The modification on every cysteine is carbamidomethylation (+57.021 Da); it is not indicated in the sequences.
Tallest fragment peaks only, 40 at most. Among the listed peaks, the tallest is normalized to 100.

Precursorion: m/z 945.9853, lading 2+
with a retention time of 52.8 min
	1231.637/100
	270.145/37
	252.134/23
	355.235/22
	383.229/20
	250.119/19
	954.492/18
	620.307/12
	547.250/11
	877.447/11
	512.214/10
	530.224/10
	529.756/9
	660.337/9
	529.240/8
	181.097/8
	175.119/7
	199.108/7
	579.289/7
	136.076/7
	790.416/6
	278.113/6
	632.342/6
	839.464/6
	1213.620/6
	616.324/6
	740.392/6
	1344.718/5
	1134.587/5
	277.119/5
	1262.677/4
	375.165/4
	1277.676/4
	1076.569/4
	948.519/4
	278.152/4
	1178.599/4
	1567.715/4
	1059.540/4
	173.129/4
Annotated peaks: {"278.15": "y2", "620.31": "y6", "790.42": "y8", "877.45": "y9", "1134.59": "y12", "1231.64": "y13", "616.32": "y13^2", "1344.72": "y14", "278.11": "b2", "375.17": "b3", "547.25": "b5", "660.34": "b6", "1059.54": "y11-18", "1213.62": "y13-18", "529.24": "b5-18", "530.22": "b5-17", "250.12": "a2", "632.34": "a6", "181.10": "int(PT-18)", "199.11": "int(PT)", "252.13": "int(PTA-18)", "270.15": "int(PTA)", "383.23": "int(PTAI)", "136.08": "Y immonium"}
Suggested sequence: NYPTAIPGTVSGLGAVDMK
Posterior probability: 99%
PTMs: none; Elemental formula: C83H135N21O27S; Calculated monoisotopic mass: 1889.9557 Da; Mass error: +0.2 ppm; Cleavages seen: 9 of 18; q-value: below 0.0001; Taxon: Frankia alni; Order not shown by the fragments: N1-Y2, T4-A5, G8-V10, G12-L13, G14-D17, M18-K19

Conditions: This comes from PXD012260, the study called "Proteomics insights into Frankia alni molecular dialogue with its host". Biological source: Frankia alni ACN14a. The peptides come from proteins digested with trypsin. The data come from Q Exactive.